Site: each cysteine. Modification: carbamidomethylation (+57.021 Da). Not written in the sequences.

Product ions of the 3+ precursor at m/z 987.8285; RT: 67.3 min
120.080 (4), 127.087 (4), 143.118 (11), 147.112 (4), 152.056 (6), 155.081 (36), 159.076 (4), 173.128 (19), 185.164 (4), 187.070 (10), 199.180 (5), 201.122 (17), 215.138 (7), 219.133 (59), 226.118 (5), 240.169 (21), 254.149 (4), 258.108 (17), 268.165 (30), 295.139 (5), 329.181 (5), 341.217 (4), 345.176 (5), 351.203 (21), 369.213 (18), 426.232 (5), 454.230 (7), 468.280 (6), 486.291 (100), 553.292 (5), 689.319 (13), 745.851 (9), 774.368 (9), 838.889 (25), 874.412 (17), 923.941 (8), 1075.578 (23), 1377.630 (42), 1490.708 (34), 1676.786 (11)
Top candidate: ILTVEDHYYEGGIGEAVSSAVVGEPGITV (fairly high)
Elemental formula: C132H205N31O46
Calculated mass: 2960.4655 Da
Precursor error: -0.6 ppm
Intensity explained: 76%
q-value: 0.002
Source protein: Transketolase (TKT, P29401)
Taxon: Homo sapiens
Order taken from the database: I1-G12, S18-E24, P25-I27, T28-V29
Peaks accounted for:
127.087: internal-PG-CO
155.081: internal-PG
159.076: internal-SA
187.070: internal-EG
199.180: a2
201.122: y2-H2O
215.138: internal-LT
219.133: y2
258.108: internal-GEA
268.165: internal-PGI
345.176: internal-AVSS
369.213: internal-PGIT
468.280: y5-H2O
486.291: y5
689.319: b12(2+)
745.851: b13(2+)
774.368: b14(2+)
838.889: b15(2+)
874.412: b16(2+)
923.941: b17(2+)
1377.630: b12
1490.708: b13
1676.786: b15

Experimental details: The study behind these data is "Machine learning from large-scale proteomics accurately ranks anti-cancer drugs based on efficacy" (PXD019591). The analysed material came from Homo sapiens. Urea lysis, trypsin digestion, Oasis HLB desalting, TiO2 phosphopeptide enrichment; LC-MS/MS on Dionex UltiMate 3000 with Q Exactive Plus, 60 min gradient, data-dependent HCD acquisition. The sample: material: cancer cell line. Digest: trypsin. Mass spectrometer: Q Exactive Plus.